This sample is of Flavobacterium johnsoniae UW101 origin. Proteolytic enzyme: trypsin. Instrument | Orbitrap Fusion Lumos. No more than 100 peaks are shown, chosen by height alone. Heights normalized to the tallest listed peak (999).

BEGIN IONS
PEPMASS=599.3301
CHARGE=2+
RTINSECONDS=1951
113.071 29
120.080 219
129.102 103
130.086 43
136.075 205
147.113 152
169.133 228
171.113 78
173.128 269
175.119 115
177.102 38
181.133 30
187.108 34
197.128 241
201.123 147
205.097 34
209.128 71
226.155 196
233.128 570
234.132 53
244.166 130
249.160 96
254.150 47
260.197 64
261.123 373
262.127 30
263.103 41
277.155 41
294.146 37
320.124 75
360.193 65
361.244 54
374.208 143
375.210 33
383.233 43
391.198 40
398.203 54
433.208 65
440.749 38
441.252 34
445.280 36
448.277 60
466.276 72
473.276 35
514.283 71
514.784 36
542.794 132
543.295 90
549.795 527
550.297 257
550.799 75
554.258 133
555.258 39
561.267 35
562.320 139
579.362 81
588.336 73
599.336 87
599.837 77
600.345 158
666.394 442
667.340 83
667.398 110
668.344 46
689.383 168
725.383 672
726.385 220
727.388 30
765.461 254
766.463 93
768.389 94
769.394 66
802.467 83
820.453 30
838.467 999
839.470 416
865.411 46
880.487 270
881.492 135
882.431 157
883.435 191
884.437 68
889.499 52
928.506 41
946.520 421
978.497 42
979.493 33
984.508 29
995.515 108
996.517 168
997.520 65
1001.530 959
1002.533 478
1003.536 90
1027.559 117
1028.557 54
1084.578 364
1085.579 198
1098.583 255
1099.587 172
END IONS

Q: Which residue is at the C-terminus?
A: Lysine, K.

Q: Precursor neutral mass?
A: The m/z less the proton mass (1.00728), all multiplied by 2, is 1196.646 Da.

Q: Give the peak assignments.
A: y1+ +K (147.113), y2+ +L (260.197), y3+ +T (361.244), y4+ +S (448.277), y5+ +N (562.320), y6+ +Y (725.383), y7+ +L (838.467), y8+ +Y (1001.530), y9+ +P (1098.583), y9++ (549.795), b2+ +VP (197.128), b3+ +Y (360.193), b4+ +L (473.276), y1-H2O+ (129.102), y1-NH3+ (130.086), y7-H2O+ (820.453), y8-NH3+ (984.508), a2+ (169.133), a4+ (445.280), int. PYL (374.208), int. LYN (391.198), Y immonium (136.075), int. PYL 13C (375.210), y9++ 13C (550.297), y9++ 13C2 (550.799), y6+ 13C (726.385), y6+ 13C2 (727.388), y7+ 13C (839.470), y8+ 13C (1002.533), y8+ 13C2 (1003.536), y9+ 13C (1099.587)

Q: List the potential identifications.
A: VPYLYNSTLK, probability 99%
Likely also present: SIINTLSYER/2 at m/z 598.32, with y1+ (175.119), b2+ (201.123), y4+ (554.258), y5+ (667.340), y6+ (768.389), y7+ (882.431), y8+ (995.515)